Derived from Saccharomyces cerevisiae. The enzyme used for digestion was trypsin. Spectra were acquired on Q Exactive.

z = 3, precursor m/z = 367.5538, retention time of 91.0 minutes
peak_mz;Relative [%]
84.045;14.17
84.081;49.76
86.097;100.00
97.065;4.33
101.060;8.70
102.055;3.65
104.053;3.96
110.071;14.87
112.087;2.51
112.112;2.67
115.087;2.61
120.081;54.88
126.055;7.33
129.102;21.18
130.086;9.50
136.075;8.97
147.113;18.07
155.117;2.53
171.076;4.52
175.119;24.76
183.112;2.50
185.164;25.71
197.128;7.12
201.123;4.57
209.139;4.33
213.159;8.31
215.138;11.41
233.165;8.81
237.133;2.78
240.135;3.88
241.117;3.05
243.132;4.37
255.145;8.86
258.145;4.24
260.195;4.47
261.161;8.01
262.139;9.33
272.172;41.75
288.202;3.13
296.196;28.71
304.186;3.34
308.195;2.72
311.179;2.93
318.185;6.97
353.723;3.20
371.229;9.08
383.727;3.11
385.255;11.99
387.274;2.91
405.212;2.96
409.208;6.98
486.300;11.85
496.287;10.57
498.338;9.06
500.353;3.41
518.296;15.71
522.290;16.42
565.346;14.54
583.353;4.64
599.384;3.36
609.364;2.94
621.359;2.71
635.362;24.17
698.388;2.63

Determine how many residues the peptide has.
Its length is 9 residues.

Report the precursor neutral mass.
Neutral mass: 1099.640 Da; formula: (m/z − 1.00728) × 3.

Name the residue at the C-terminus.
Arginine, symbol R.

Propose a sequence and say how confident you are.
KEIFPTIPR - confident

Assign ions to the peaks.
[(84.05, "imm E-H2O"), (84.08, "imm K-NH3"), (86.10, "imm L/I"), (102.06, "imm E"), (112.09, "imm R-NH3"), (120.08, "imm F"), (175.12, "y1"), (197.13, "internal TI-H2O"), (215.14, "internal TI"), (233.17, "internal IF-CO"), (240.14, "b2-H2O"), (241.12, "b2-NH3"), (243.13, "internal EI"), (255.15, "y2-NH3"), (258.15, "b2"), (261.16, "internal IF"), (272.17, "y2"), (371.23, "b3"), (385.26, "y3"), (486.30, "y4"), (518.30, "b4"), (565.35, "y5-H2O"), (583.35, "y5"), (698.39, "b6-H2O")]

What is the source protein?
Bud site selection protein 3 (BUD3, P25558), residues 1205 to 1213.